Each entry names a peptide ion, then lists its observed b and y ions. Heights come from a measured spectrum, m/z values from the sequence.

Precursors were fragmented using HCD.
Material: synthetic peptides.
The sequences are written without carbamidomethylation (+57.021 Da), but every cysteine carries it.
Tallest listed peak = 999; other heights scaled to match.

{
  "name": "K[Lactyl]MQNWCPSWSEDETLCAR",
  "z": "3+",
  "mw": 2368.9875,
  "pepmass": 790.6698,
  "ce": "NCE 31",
  "data": [[175.119,999,"y1"],[246.156,23,"y2"],[332.164,95,"b2"],[380.676,74,"b5++"],[406.187,43,"y3"],[460.222,135,"b3"],[519.271,26,"y4"],[540.735,51,"y9++"],[552.734,49,"b8++"],[574.265,160,"b4"],[633.775,81,"y10++"],[725.817,7,"y12++"],[749.361,50,"y6"],[753.811,58,"b11++"],[760.345,287,"b5"],[1104.460,17,"b8"],[1353.574,30,"y11"],[1621.641,10,"b12"]]
}

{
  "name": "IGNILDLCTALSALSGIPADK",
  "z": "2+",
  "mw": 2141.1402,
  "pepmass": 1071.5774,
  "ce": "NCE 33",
  "data": [[147.113,35,"y1"],[171.113,42,"b2"],[262.140,134,"y2"],[285.156,416,"b3"],[333.177,62,"y3"],[398.240,141,"b4"],[430.230,999,"y4"],[511.324,40,"b5"],[543.314,35,"y5"],[600.335,86,"y6"],[626.351,75,"b6"],[687.367,117,"y7"],[739.435,28,"b7"],[800.451,54,"y8"],[871.488,59,"y9"],[899.466,10,"b8"],[958.520,135,"y10"],[1071.604,91,"y11"],[1142.642,48,"y12"],[1243.689,74,"y13"],[1403.720,116,"y14"],[1516.804,65,"y15"],[1631.831,79,"y16"],[1744.915,40,"y17"]]
}

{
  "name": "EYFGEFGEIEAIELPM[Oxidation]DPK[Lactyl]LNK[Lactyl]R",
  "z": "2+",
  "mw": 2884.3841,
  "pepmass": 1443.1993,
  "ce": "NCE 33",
  "data": [[175.119,43,"y1"],[293.113,47,"b2"],[375.235,36,"y2"],[440.182,18,"b3"],[489.278,82,"y3"],[497.203,35,"b4"],[602.362,49,"y4"],[626.246,46,"b5"],[773.314,25,"b6"],[802.478,8,"y5"],[830.336,40,"b7"],[899.531,999,"y6"],[959.378,60,"b8"],[1014.558,36,"y7"],[1072.462,32,"b9"],[1161.593,11,"y8"],[1201.505,27,"b10"],[1258.646,421,"y9"],[1272.542,30,"b11"],[1371.730,102,"y10"],[1385.626,9,"b12"],[1500.773,98,"y11"],[1613.857,49,"y12"],[1684.894,34,"y13"],[1813.936,30,"y14"],[1927.021,9,"y15"]]
}

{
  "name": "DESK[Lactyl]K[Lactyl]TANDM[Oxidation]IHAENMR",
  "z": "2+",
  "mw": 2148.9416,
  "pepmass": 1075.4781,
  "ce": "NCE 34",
  "data": [[175.119,999,"y1"],[245.077,464,"b2"],[620.282,747,"y5"],[757.341,742,"y6"],[904.426,522,"b7"],[1418.615,749,"y12"]]
}

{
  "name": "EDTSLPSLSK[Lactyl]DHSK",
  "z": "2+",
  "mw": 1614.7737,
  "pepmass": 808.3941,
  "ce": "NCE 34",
  "data": [[147.113,275,"y1"],[245.077,110,"b2"],[371.204,76,"y3"],[535.777,77,"y9++"],[773.379,140,"y6"],[1070.548,999,"y9"],[1183.632,121,"y10"]]
}

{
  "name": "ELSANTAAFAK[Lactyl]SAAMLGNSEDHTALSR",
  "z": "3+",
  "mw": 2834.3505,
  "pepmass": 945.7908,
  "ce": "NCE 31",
  "data": [[175.119,999,"y1"],[243.134,771,"b2"],[262.151,736,"y2"],[330.166,847,"b3"],[375.235,346,"y3"],[400.206,255,"y7++"],[401.203,299,"b4"],[446.272,149,"y4"],[464.728,50,"y8++"],[515.246,104,"b5"],[547.320,729,"y5"],[565.265,347,"y10++"],[588.798,103,"b11++"],[616.294,80,"b6"],[650.318,281,"y12++"],[684.379,617,"y6"],[687.331,457,"b7"],[715.838,96,"y13++"],[751.357,234,"y14++"],[758.368,271,"b8"],[786.875,448,"y15++"],[825.414,75,"b16++"],[830.391,620,"y16++"],[910.946,170,"b18++"],[930.449,147,"y17++"],[965.968,299,"y18++"],[976.473,142,"b10"],[1015.480,337,"y9"],[1039.502,403,"y19++"],[1075.021,182,"y20++"],[1076.497,104,"b21++"],[1110.539,423,"y21++"],[1129.523,327,"y10"],[1161.063,281,"y22++"],[1176.589,73,"b11"],[1186.545,918,"y11"],[1218.085,126,"y23++"],[1253.603,79,"y24++"],[1263.622,95,"b12"],[1297.119,89,"y25++"],[1299.629,864,"y12"],[1334.659,151,"b13"],[1353.661,42,"y26++"],[1430.669,255,"y13"],[1501.706,374,"y14"],[1572.744,91,"y15"],[1649.820,35,"b16"],[1659.776,464,"y16"],[1859.892,104,"y17"]]
}

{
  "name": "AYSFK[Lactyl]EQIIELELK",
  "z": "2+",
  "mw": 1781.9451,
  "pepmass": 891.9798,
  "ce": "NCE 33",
  "data": [[147.113,346,"y1"],[235.108,816,"b2"],[260.197,508,"y2"],[322.140,440,"b3"],[389.239,265,"y3"],[469.208,29,"b4"],[502.324,519,"y4"],[631.366,561,"y5"],[657.879,69,"y10++"],[669.324,75,"b5"],[744.450,652,"y6"],[857.534,381,"y7"],[926.425,82,"b7"],[985.593,487,"y8"],[1039.510,86,"b8"],[1114.635,999,"y9"],[1152.594,34,"b9"],[1314.751,509,"y10"],[1461.820,119,"y11"],[1548.852,207,"y12"]]
}

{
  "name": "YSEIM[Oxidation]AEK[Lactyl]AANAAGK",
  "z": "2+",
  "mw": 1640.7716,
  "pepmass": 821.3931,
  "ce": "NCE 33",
  "data": [[147.113,500,"y1"],[204.134,667,"y2"],[251.103,464,"b2"],[275.171,430,"y3"],[346.208,298,"y4"],[380.145,601,"b3"],[460.251,554,"y5"],[493.229,275,"b4"],[531.289,663,"y6"],[602.326,680,"y7"],[748.340,237,"b14++"],[802.442,728,"y8"],[931.484,499,"y9"],[1002.521,999,"y10"],[1149.557,473,"y11"]]
}

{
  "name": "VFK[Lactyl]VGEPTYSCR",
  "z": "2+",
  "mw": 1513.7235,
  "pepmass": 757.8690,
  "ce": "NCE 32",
  "data": [[175.119,186,"y1"],[247.144,180,"b2"],[447.260,999,"b3"],[546.329,55,"b4"],[603.350,11,"b5"],[732.393,20,"b6"],[783.345,3,"y6"],[912.388,6,"y7"],[969.409,98,"y8"]]
}

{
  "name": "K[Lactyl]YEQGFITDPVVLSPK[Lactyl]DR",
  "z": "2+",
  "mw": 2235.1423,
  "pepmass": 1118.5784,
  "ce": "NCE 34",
  "data": [[175.119,192,"y1"],[290.146,16,"y2"],[364.187,181,"b2"],[493.229,198,"b3"],[587.315,226,"y4"],[621.288,32,"b4"],[674.347,278,"y5"],[678.309,40,"b5"],[787.431,200,"y6"],[825.378,28,"b6"],[886.499,138,"y7"],[938.462,9,"b7"],[985.568,28,"y8"],[1082.620,999,"y9"],[1197.647,133,"y10"],[1298.695,285,"y11"],[1411.779,180,"y12"],[1558.848,60,"y13"],[1615.869,125,"y14"],[1743.928,26,"y15"],[1872.970,19,"y16"]]
}

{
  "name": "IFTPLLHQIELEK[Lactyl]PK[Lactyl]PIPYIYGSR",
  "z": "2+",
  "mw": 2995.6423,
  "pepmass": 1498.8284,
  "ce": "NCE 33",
  "data": [[175.119,156,"y1"],[261.160,180,"b2"],[362.207,144,"b3"],[459.260,128,"b4"],[482.236,175,"y4"],[595.320,72,"y5"],[822.487,245,"b7"],[855.436,882,"y7"],[950.546,237,"b8"],[1063.630,232,"b9"],[1065.573,535,"y9"],[1156.618,175,"y18++"],[1192.672,114,"b10"],[1318.228,129,"y21++"],[1362.742,999,"y11"],[1434.799,182,"b12"],[1562.858,545,"y12"],[1691.900,144,"y13"],[1804.984,212,"y14"],[1934.027,183,"y15"]]
}

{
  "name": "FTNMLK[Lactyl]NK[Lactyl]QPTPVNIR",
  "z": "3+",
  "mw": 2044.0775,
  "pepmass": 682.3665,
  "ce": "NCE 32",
  "data": [[175.119,206,"y1"],[249.123,64,"b2"],[251.161,5,"y4++"],[288.203,20,"y2"],[299.687,66,"y5++"],[363.166,172,"b3"],[398.737,77,"y7++"],[402.246,82,"y3"],[404.207,3,"b6++"],[461.229,6,"b7++"],[462.767,4,"y8++"],[494.207,32,"b4"],[501.314,35,"y4"],[561.287,60,"b8++"],[598.367,492,"y5"],[607.291,57,"b5"],[619.846,14,"y10++"],[699.415,79,"y6"],[719.904,16,"y11++"],[776.446,4,"y12++"],[796.468,999,"y7"],[807.407,109,"b6"],[921.450,33,"b7"],[924.526,81,"y8"],[935.990,1,"b15++"],[1121.566,28,"b8"],[1124.642,13,"y9"],[1447.725,5,"b11"]]
}